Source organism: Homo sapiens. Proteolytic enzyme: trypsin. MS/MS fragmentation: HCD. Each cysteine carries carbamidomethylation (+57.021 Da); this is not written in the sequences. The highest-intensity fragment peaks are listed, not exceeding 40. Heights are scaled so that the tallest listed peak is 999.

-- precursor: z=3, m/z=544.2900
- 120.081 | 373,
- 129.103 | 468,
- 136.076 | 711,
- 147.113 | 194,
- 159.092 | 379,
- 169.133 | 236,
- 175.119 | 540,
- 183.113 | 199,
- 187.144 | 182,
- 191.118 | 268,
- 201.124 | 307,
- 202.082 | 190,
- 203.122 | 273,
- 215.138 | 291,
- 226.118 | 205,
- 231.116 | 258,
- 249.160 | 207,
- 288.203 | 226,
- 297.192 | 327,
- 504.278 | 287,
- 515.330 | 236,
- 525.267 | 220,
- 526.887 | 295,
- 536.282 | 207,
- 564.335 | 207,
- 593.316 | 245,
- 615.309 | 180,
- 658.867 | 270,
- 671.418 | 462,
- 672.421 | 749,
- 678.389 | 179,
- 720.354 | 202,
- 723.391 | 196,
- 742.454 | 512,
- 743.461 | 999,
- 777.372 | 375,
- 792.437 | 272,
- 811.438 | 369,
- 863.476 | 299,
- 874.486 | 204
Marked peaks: 175.119 y1, 288.203 y2, 515.330 y4, 678.389 y5, 792.437 y6, 863.476 y7, 536.282 y9-NH3 2+, 525.267 b5-H2O, 136.076 imm Y
Candidate: QVSN[+0.9840]LPQANYNLLR
Probability: 0.55
Alternatives: Q[+0.9840]VSNLPQANYNLLR (0.20); QVSNLPQ[+0.9840]ANYNLLR (0.15)
The doubt is over which residue is modified.
Precursor neutral mass: 1629.848 Da